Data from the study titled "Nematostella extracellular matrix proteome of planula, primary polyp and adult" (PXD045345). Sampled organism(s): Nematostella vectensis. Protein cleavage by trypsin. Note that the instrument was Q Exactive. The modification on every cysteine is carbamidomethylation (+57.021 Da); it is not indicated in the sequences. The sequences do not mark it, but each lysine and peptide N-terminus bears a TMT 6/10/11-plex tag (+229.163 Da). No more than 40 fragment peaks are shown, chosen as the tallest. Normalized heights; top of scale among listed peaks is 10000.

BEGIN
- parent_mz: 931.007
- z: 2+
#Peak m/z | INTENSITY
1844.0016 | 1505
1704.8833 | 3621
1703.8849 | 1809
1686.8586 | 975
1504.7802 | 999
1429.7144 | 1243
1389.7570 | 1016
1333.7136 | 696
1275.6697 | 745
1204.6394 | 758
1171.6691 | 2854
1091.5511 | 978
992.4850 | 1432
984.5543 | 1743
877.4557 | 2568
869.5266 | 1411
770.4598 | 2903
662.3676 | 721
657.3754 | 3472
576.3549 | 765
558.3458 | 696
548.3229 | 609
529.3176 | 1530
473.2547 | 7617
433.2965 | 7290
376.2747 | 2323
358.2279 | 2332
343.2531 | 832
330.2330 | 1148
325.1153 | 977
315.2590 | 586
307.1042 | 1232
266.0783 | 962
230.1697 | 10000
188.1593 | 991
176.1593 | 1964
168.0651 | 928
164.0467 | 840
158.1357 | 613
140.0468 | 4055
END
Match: QDIALVDTNNDGK [confident]
Modified residues: only the fixed ones
Theoretical neutral mass: 1859.9995 Da
Share of listed intensity explained: 61%
Source protein: EF-hand domain-containing protein (NEMVEDRAFT_v1g211472, A7SFH0)
Location: 273-285
Organism: Nematostella vectensis
Peaks accounted for: tag ion = 230.1697; a1 = 330.2330; b1 = 358.2279; y1 = 376.2747; y2 = 433.2965; b2 = 473.2547; y3 = 548.3229; a3 = 558.3458; b4 = 657.3754; y4 = 662.3676; b5 = 770.4598; b6 = 869.5266; y6 = 877.4557; b7 = 984.5543; y7 = 992.4850; y8 = 1091.5511; y9 = 1204.6394; y10 = 1275.6697